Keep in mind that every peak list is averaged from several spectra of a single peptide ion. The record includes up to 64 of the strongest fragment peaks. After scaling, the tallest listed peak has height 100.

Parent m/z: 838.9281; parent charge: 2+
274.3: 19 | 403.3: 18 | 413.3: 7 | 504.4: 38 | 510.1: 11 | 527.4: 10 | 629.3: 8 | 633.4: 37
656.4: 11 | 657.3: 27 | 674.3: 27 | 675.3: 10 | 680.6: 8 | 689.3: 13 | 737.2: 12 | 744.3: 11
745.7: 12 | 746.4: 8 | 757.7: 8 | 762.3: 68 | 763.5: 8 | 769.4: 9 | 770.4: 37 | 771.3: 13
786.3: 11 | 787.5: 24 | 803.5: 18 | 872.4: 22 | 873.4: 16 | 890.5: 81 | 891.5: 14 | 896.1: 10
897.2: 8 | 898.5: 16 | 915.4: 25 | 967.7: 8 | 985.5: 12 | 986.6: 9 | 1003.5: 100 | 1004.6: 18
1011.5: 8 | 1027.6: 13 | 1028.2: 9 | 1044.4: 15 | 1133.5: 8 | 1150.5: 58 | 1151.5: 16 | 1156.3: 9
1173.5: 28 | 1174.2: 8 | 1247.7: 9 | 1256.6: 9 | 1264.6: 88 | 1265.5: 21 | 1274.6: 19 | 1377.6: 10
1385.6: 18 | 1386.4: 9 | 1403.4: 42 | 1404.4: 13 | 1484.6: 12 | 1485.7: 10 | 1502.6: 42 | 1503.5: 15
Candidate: ADLLNFLQEETEVR
Match probability: 0.99
Modified residues: none; Calculated mass: 1675.8417 Da; Protein match: ABC transporter domain-containing protein C20G4.01 (SPAC20G4.01, Q7Z991); Organism: Schizosaccharomyces pombe; Order not shown by the fragments: D2-L3
Peaks accounted for: 274.3: y2, 403.3: y3, 413.3: b4, 504.4: y4, 510.1: b5-NH3, 527.4: b5, 633.4: y5, 656.4: b6-H2O, 657.3: b6-NH3, 674.3: b6, 675.3: b6 isotope, 680.6: y11-H2O^2, 689.3: y11^2, 744.3: y6-H2O, 762.3: y6, 769.4: b7-H2O, 770.4: b7-NH3, 771.3: b7-NH3 isotope, 787.5: b7, 803.5: y13^2, 872.4: y7-H2O, 890.5: y7, 891.5: y7 isotope, 898.5: b8-NH3, 915.4: b8, 985.5: y8-H2O, 986.6: y8-H2O isotope, 1003.5: y8, 1004.6: y8 isotope, 1027.6: b9-NH3, 1044.4: b9, 1133.5: y9-NH3, 1150.5: y9, 1151.5: y9 isotope, 1173.5: b10, 1256.6: b11-H2O, 1264.6: y10, 1265.5: y10 isotope, 1274.6: b11, 1377.6: y11, 1385.6: b12-H2O, 1386.4: b12-H2O isotope, 1403.4: b12, 1404.4: b12 isotope, 1484.6: b13-H2O, 1502.6: b13, 1503.5: b13 isotope

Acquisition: The specimen is from Schizosaccharomyces pombe. Fragmentation: CID. Fragments were measured at unit resolution, so match them within 0.5 m/z.